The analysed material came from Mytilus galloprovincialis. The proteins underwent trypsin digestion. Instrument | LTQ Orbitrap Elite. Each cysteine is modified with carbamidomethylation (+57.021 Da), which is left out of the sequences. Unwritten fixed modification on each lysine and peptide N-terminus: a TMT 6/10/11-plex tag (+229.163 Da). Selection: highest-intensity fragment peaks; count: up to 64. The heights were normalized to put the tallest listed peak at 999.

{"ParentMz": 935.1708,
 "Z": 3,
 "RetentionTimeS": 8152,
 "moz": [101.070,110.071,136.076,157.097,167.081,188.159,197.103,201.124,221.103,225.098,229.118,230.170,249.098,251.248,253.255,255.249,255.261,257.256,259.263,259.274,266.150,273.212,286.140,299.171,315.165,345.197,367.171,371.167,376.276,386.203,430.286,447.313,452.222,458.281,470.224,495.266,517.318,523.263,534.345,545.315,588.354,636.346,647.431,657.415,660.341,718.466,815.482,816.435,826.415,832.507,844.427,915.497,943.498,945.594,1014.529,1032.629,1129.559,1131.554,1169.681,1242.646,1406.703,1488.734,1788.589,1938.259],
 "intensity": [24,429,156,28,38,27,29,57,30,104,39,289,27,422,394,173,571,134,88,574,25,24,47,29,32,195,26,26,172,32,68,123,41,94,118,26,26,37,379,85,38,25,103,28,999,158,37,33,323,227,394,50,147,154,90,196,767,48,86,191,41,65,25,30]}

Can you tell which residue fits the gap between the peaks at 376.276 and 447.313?
Delta = 71.037; match: alanine (A) (residue mass 71.037).

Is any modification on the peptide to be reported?
No, nothing to report.

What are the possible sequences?
* DISDPSVADIYTQHSLNAISAK, probability 99%

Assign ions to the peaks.
660.341 [b4] | 1129.559 [b9] | 110.071 [imm H] | 844.427 [b6] | 534.345 [y3] | 826.415 [b6-H2O] | 230.170 [cleaved tag] | 832.507 [y6] | 1032.629 [y8] | 345.197 [b1] | 1242.646 [b10] | 376.276 [y1] | 718.466 [y5] | 136.076 [imm Y] | 945.594 [y7] | 943.498 [b7] | 447.313 [y2] | 470.224 [int. PSVAD] | 225.098 [int. HS] | 647.431 [y4] | 458.281 [b2] | 1014.529 [b8] | 1169.681 [y9] | 545.315 [b3] | 430.286 [a2] | 1488.734 [b12-H2O] | 201.124 [int. IS] | 915.497 [a7] | 286.140 [int. VAD] | 452.222 [int. HSLN] | 229.118 [int. DI] | 815.482 [y6-NH3] | 816.435 [a6] | 386.203 [int. SLNA] | 315.165 [int. SLN] | 299.171 [int. LNA] | 197.103 [int. HS-CO] | 367.171 [int. TQH] | 517.318 [a3] | 101.070 [imm Q]

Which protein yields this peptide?
Actin-interacting protein 1 (MGAL_10B076930, A0A8B6HDB4), residues 45 to 66.

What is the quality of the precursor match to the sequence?
The expected m/z is 935.1675, making the error +3.6 ppm.